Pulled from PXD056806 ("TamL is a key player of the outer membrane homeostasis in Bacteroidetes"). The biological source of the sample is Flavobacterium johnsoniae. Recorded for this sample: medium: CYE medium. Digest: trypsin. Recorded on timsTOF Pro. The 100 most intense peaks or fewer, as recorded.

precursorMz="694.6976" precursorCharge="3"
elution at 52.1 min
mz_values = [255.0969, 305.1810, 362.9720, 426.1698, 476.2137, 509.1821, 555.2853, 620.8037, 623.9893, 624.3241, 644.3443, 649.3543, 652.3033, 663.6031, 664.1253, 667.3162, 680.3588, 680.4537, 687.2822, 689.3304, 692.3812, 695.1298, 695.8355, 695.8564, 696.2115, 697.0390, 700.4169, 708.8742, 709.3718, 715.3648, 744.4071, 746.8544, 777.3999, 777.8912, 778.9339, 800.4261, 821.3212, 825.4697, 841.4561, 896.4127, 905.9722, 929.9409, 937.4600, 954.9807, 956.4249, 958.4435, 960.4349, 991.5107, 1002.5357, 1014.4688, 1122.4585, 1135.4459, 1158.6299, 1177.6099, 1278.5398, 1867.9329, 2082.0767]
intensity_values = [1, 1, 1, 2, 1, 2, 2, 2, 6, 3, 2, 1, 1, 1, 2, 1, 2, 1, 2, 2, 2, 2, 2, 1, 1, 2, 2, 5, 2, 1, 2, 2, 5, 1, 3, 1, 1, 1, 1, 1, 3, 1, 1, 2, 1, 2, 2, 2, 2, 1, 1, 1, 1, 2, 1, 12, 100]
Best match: TLGEKHEIEAMVGNELRR
Assignment confidence: very likely, 90%
Also possible: none
Molecular formula: C87H148N28O29S
Calculated mass: 2081.0688 Da
Precursor mass error: +1.1 ppm
Matched intensity: 65%
Bond coverage: 7 of 17
From protein: TonB-linked outer membrane protein, SusC/RagA family (SAMN05444388_102201, A0A1M5IPM4)
Protein's organism: Flavobacterium johnsoniae
Neutral mass: 2081.071 Da
Order taken from the database: T1-L2, I8-V12, G13-R18
Assignments:
m/z 744.4071: y6
m/z 644.3443: y11++
m/z 708.8742: y12++
m/z 777.3999: y13++
m/z 841.4561: y14++
m/z 905.9722: y15++
m/z 1867.9329: y16
m/z 825.4697: y7-H2O
m/z 746.8544: b14-NH3++
m/z 2082.0767: precursor
m/z 709.3718: y12++ 13C